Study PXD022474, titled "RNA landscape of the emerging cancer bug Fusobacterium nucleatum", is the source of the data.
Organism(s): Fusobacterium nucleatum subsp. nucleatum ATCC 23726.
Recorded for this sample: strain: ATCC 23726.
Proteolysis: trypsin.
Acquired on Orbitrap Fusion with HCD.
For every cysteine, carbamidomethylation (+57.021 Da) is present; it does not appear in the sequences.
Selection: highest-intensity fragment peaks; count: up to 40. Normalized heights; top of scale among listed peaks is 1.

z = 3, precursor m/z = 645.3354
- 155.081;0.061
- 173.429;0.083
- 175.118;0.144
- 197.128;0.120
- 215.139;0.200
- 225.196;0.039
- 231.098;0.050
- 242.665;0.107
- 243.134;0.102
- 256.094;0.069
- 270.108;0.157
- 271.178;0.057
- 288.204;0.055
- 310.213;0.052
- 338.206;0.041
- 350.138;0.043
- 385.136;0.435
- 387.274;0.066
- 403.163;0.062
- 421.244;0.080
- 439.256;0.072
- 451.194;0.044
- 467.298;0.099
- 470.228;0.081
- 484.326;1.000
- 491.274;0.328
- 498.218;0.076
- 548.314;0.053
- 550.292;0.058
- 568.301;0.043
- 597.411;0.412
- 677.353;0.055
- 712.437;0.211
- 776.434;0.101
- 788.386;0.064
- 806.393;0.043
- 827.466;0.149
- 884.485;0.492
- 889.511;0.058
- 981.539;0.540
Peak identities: 175.118 y1 +R, 288.204 y2 +I, 387.274 y3 +V, 484.326 y4 +P, 242.665 y4 2+, 597.411 y5 +I, 712.437 y6 +D, 827.466 y7 +D, 884.485 y8 +G, 981.539 y9 +P, 491.274 y9 2+, 243.134 b2 +EL, 806.393 b7, 271.178 y2-NH3, 467.298 y4-NH3, 338.206 b3-H2O, 439.256 b4-H2O, 568.301 b5-H2O, 788.386 b7-H2O, 215.139 a2, 155.081 internal-PG, 197.128 internal-PV, 231.098 internal-TE, 270.108 internal-PGD, 310.213 internal-IPV, 350.138 internal-EYG, 385.136 internal-PGDD, 498.218 internal-PGDDI
Putative IDs:
1. ELLTEYGFPGDDIPVIR - 99%
Formula: C89H136N20O28; Calculated monoisotopic mass: 1932.9833 Da; Error: +0.6 ppm; Backbone bonds with an ion: 11 of 16; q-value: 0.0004; Precursor neutral mass: 1932.984 Da